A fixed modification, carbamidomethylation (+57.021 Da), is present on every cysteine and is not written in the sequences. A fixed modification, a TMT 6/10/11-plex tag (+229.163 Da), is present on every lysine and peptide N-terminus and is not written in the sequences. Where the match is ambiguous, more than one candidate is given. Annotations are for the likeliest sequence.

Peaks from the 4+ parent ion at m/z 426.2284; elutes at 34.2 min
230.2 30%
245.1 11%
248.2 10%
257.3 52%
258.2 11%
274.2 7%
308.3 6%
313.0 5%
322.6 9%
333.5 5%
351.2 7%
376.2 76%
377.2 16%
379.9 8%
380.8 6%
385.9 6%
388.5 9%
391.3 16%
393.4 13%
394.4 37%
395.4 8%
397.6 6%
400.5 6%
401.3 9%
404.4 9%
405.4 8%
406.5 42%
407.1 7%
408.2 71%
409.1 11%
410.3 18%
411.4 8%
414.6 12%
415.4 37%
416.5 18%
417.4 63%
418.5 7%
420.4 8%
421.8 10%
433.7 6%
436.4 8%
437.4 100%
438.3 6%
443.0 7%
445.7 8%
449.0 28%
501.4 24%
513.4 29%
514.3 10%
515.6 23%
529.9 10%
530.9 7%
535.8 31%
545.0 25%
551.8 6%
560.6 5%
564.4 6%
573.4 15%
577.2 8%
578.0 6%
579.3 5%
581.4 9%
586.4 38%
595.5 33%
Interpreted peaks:
- y1, 376.2
- y2, 513.4
- y2++, 257.3
- y5++, 415.4
- y7++, 529.9
- b5++, 437.4
- b6++, 501.4
- b7++, 545.0
- b8++, 595.5
- y1 iso1, 377.2
- y2 iso1, 514.3
Likeliest peptide: REENDQSTHK
Certainty: 99%
Formula: C64[13C]8H118N20[15N]2O25; Intensity explained: 36%; Backbone bonds with an ion: 6 of 9; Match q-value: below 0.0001; Source protein: YEATS domain-containing protein 2 (YEATS2, Q9ULM3); Taxon: Homo sapiens; Precursor neutral mass: 1700.884 Da; Stretches of unproven order: R1-E3, N4-D5

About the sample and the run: The analysed material came from Homo sapiens. The digestion used trypsin. Tandem mass spectra were obtained on Orbitrap Fusion by means of CID fragmentation. Fragment tolerance: 0.5 m/z.